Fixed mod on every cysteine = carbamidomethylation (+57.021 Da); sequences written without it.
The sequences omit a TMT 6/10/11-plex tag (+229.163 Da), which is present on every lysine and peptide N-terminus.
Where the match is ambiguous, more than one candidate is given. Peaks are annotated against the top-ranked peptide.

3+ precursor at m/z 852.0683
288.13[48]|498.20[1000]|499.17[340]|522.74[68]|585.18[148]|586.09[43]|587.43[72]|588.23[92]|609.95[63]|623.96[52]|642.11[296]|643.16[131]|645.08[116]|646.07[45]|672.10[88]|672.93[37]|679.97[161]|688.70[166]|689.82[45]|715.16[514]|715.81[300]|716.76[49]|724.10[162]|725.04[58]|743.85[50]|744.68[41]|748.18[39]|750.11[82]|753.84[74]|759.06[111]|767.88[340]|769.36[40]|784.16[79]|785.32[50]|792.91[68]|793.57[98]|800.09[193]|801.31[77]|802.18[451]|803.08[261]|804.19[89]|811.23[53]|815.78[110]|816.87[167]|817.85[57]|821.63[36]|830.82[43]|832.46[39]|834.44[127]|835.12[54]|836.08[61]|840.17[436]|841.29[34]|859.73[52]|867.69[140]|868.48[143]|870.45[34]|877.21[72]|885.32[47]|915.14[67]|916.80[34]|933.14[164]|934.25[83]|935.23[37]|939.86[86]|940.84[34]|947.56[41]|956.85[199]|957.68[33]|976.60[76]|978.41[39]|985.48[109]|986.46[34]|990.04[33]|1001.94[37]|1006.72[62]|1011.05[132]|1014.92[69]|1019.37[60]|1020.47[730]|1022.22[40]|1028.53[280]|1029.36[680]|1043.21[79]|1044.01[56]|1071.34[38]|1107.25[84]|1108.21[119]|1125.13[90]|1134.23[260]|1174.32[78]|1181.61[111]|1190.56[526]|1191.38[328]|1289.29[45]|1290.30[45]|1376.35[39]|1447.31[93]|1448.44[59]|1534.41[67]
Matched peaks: 288.13 = y2, 498.20 = y4, 585.18 = y5, 642.11 = y6, 802.18 = y7, 933.14 = y8, 1020.47 = y9, 1107.25 = y10, 672.10 = b4, 800.09 = b5, 1043.21 = b7, 1174.32 = b8, 1289.29 = b9, 645.08 = b9^2, 1376.35 = b10, 688.70 = b10^2, 1447.31 = b11, 724.10 = b11^2, 1534.41 = b12, 767.88 = b12^2, 956.85 = b15^2, 985.48 = b16^2, 1029.36 = b17^2, 1134.23 = b19^2, 1190.56 = b20^2, 784.16 = y7-18, 715.16 = b11-18^2, 867.69 = b14-18^2, 1181.61 = b20-18^2, 499.17 = y4 iso1, 586.09 = y5 iso1, 643.16 = y6 iso1, 672.93 = b4 iso1, 785.32 = y7-18 iso1, 803.08 = y7 iso1, 934.25 = y8 iso1, 1044.01 = b7 iso1, 1290.30 = b9 iso1, 1448.44 = b11 iso1
Candidate: QTNVQDQMDSASSMCGSPLIR (99%)
Modified residues: only the fixed ones; Explained intensity: 61%; From protein: Sorting nexin-16 (Snx16, Q8C080)

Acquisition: The material is from Mus musculus. The proteins had been digested by trypsin. These are CID spectra. Low-resolution MS/MS; allow 0.5 m/z on fragment masses.